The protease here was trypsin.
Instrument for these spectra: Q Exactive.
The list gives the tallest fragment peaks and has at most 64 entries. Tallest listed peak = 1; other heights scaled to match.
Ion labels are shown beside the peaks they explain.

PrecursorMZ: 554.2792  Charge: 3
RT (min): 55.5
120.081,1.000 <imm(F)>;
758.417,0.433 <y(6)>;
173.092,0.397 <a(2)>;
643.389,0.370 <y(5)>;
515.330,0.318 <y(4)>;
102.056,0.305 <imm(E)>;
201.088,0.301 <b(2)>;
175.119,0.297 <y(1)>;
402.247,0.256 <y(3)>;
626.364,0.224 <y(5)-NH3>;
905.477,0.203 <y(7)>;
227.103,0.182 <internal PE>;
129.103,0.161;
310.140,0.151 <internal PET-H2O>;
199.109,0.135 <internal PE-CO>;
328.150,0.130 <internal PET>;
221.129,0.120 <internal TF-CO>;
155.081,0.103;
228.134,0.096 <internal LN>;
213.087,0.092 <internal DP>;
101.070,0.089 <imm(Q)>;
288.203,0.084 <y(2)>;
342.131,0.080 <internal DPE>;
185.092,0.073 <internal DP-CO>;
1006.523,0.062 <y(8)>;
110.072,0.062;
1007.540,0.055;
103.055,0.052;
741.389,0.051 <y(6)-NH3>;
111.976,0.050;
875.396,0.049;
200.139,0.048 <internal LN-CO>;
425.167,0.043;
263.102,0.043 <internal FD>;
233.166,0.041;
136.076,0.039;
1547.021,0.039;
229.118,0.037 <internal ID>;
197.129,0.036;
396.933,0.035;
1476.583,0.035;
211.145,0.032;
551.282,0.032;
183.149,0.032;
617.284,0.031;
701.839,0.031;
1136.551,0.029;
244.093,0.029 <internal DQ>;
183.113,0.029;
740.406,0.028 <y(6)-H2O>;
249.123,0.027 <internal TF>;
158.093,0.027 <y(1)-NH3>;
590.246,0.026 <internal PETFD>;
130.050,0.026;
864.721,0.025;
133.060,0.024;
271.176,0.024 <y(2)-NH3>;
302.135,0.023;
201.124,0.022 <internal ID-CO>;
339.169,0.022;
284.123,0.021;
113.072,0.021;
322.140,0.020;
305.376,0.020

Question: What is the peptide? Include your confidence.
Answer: {"AEIDPETFDQLNIR": "confident"}